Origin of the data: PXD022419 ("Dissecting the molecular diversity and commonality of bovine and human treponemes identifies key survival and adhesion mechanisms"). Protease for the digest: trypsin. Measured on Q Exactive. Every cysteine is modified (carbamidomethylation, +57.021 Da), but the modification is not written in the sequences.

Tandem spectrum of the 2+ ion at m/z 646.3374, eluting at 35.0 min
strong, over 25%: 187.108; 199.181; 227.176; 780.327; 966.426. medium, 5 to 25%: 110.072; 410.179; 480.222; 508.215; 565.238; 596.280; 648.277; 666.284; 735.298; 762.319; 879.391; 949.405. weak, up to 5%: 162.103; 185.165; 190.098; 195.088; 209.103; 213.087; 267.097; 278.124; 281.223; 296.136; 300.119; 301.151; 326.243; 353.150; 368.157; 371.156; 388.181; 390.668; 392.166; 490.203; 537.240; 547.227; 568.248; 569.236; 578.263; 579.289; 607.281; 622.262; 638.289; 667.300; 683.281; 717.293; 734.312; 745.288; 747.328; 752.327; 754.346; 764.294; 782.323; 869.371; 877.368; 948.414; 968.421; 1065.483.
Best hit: ILVPDSAHGTNPA
Conf.: firm
Next best: none close
Mods: none | Calculated mass: 1290.6568 Da | Error: +2.7 ppm | Explained intensity: 71% | Cleavages seen: 7 of 12 | Source protein: Probable glycine dehydrogenase (decarboxylating) subunit 2 (gcvP2, S6A4C1) | Measured neutral mass: 1290.660 Da | Peptide ends: one end was not made by the enzyme
Matched peaks:
m/z 110.07: immonium H
m/z 187.11: y2
m/z 195.09: internal HG
m/z 199.18: a2
m/z 209.10: internal AH
m/z 213.09: internal PD
m/z 227.18: b2
m/z 278.12: internal SAH-H2O
m/z 296.14: internal SAH
m/z 300.12: internal PDS
m/z 301.15: y3
m/z 326.24: b3
m/z 371.16: internal PDSA
m/z 410.18: internal HGTN
m/z 508.22: internal PDSAH
m/z 565.24: internal PDSAHG
m/z 578.26: y6-H2O
m/z 596.28: y6
m/z 754.35: y8
m/z 869.37: y9
m/z 948.41: y10-H2O
m/z 949.41: y10-NH3
m/z 966.43: y10
m/z 1065.48: y11